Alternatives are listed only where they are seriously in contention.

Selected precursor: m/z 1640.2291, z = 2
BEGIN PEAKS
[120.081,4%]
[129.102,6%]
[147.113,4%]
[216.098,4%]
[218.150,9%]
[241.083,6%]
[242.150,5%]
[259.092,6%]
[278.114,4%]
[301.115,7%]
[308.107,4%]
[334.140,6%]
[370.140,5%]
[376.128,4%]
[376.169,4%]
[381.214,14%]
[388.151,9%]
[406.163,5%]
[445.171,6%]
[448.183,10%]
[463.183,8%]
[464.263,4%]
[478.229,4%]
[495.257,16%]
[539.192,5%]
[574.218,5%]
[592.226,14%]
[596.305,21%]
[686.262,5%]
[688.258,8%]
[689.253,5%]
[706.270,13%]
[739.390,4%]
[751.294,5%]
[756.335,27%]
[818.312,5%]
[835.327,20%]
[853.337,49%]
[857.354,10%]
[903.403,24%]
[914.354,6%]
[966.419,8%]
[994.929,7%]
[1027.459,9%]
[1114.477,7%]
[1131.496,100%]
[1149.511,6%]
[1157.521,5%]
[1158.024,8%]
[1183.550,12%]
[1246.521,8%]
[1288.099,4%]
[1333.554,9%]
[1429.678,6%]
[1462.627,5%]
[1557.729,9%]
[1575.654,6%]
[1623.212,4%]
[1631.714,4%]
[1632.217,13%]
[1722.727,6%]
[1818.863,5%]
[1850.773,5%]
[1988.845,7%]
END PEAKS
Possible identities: {"(fo)-ETFGENFIGVGIHQFNQSDPMFC(cam)TNYAK": "90%"}
Chemical formula: C146H207N37O46S2
Bonds covered: 21 of 27
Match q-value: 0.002
Protein: Hemin-binding protein (CUB97_01420, A0A2M8M762)
Neutral mass: 3278.444 Da
Residues the ladder does not order: E1-T2, G9-H13, P20-M21
Matched peaks:
BEGIN PEAKS
[120.081,4%] imm F
[129.102,6%] y1-H2O
[147.113,4%] y1
[216.098,4%] int QS
[218.150,9%] y2
[241.083,6%] b2-H2O
[242.150,5%] ?
[259.092,6%] b2
[278.114,4%] int NY
[301.115,7%] int GEN
[308.107,4%] int FC(cam)
[334.140,6%] int FGE
[370.140,5%] ?
[376.128,4%] int C(cam)TN
[376.169,4%] int PMF
[381.214,14%] y3
[388.151,9%] b3-H2O
[406.163,5%] b3
[445.171,6%] b4-H2O
[448.183,10%] int FGEN
[463.183,8%] b4
[464.263,4%] ?
[478.229,4%] y4-NH3
[495.257,16%] y4
[539.192,5%] int C(cam)TNY
[574.218,5%] b5-H2O
[592.226,14%] b5
[596.305,21%] y5
[686.262,5%] ?
[688.258,8%] b6-H2O
[689.253,5%] ?
[706.270,13%] b6
[739.390,4%] ?
[751.294,5%] int PMFC(cam)TN
[756.335,27%] y6
[818.312,5%] ?
[835.327,20%] b7-H2O
[853.337,49%] b7
[857.354,10%] ?
[903.403,24%] y7
[914.354,6%] ?
[966.419,8%] b8
[994.929,7%] ?
[1027.459,9%] ?
[1114.477,7%] y9-NH3
[1131.496,100%] y9
[1149.511,6%] ?
[1157.521,5%] y20^2
[1158.024,8%] y20^2 13C
[1183.550,12%] ?
[1246.521,8%] y10
[1288.099,4%] ?
[1333.554,9%] y11
[1429.678,6%] b13
[1462.627,5%] ?
[1557.729,9%] b14
[1575.654,6%] y13
[1623.212,4%] ?
[1631.714,4%] parent-NH3^2
[1632.217,13%] parent-NH3^2 13C
[1722.727,6%] y14
[1818.863,5%] b16
[1850.773,5%] y15
[1988.845,7%] ?
END PEAKS

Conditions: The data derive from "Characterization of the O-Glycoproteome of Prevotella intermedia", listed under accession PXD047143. Taxon: Prevotella intermedia ATCC 25611 = DSM 20706. Proteolysis was carried out with trypsin. Run on Orbitrap Fusion Lumos.